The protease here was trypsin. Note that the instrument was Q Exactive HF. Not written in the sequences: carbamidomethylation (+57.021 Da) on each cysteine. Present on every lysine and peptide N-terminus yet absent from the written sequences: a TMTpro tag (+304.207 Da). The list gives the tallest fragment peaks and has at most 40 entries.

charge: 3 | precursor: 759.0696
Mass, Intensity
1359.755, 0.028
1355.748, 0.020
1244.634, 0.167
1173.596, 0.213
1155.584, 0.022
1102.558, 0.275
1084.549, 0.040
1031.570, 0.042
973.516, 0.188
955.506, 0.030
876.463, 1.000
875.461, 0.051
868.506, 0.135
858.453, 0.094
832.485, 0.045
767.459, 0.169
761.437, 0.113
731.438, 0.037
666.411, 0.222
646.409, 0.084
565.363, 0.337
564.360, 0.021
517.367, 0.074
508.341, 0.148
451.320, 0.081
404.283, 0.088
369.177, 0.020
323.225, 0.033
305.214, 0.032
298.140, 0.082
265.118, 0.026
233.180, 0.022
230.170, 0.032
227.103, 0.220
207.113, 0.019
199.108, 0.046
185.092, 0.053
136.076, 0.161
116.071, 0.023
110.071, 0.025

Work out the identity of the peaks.
136.076 is imm(Y); 199.108 is int PE-CO; 227.103 is int PE; 265.118 is int YT; 298.140 is int PEA; 305.214 is intact tag; 369.177 is int PEAA; 404.283 is b1; 451.320 is y1; 508.341 is y2; 517.367 is b2; 565.363 is y3; 646.409 is b3; 666.411 is y4; 761.437 is b4; 767.459 is y5; 858.453 is b5-H2O; 868.506 is y6; 876.463 is b5; 955.506 is b6-H2O; 973.516 is b6; 1031.570 is y7; 1084.549 is b7-H2O; 1102.558 is b7; 1155.584 is b8-H2O; 1173.596 is b8; 1244.634 is b9

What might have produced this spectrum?
VLEDDPEAAYTTTGGK, probability 0.99

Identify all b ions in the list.
b1, b2, b3, b4, b5, b6, b7, b8 and b9.

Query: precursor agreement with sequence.
The mass error is -0.3 ppm, as the calculated m/z is 759.0698.

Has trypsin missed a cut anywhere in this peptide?
None.